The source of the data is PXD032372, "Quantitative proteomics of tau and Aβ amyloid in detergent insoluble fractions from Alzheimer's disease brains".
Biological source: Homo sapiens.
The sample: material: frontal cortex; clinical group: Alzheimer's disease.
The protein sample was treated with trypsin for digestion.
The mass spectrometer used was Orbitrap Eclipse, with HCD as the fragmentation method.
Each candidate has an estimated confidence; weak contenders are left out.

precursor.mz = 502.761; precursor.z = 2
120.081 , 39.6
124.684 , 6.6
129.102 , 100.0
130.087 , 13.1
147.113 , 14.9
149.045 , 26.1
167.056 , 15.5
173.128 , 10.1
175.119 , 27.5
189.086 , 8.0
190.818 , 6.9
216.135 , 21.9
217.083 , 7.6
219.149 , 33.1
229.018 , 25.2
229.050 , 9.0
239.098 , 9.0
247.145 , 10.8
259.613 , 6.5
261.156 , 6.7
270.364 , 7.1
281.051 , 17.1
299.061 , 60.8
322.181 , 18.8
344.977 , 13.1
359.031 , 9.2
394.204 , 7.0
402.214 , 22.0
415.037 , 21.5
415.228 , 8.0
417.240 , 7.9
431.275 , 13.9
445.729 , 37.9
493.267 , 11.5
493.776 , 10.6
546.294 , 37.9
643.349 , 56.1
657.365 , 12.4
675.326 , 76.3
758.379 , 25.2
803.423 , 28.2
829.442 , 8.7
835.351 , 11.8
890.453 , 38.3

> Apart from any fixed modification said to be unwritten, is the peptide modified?
None.

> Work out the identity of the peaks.
120.081 F immonium | 175.119 y1+ | 219.149 a2+ | 247.145 b2+ | 322.181 y5++ | 431.275 y3+ | 546.294 y4+ | 643.349 y5+ | 758.379 y6+

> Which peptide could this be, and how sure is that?
FVDPDKQR (0.98)

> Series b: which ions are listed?
b2.

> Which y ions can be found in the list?
y1, y3, y4, y5 and y6.

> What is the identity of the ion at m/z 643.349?
m/z 643.349 is labelled y5+, which refers to the last 5 residues (PDKQR), charge 1+.